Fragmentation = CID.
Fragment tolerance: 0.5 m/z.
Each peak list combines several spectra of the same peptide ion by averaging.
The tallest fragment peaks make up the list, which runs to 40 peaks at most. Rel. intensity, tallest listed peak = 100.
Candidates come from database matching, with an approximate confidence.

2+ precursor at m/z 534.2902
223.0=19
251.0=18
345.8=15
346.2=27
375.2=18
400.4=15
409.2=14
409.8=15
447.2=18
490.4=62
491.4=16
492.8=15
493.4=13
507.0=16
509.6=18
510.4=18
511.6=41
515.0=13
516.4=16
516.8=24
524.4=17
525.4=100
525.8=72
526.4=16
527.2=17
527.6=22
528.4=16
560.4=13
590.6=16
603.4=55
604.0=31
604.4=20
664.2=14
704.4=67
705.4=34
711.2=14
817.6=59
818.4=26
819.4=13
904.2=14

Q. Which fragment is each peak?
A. {"p-H2O++": 525.4, "y(6)": 704.4, "y(4)": 490.4, "y(7)": 817.6, "y(5)": 603.4, "y(6) 13C": 705.4, "b(3)-H2O": 346.2, "y(7) 13C": 818.4, "a(2)": 223.0, "b(2)": 251.0, "y(3)": 375.2, "b(4)-H2O": 447.2, "y(4) 13C": 491.4, "y(7)++": 409.2, "b(5)-H2O": 560.4}

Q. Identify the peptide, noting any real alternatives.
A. YSLTLDSLR (0.99)

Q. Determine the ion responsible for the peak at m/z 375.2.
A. The ion observed at m/z 375.2 is y(3). It represents the last 3 residues (SLR), charge 1+.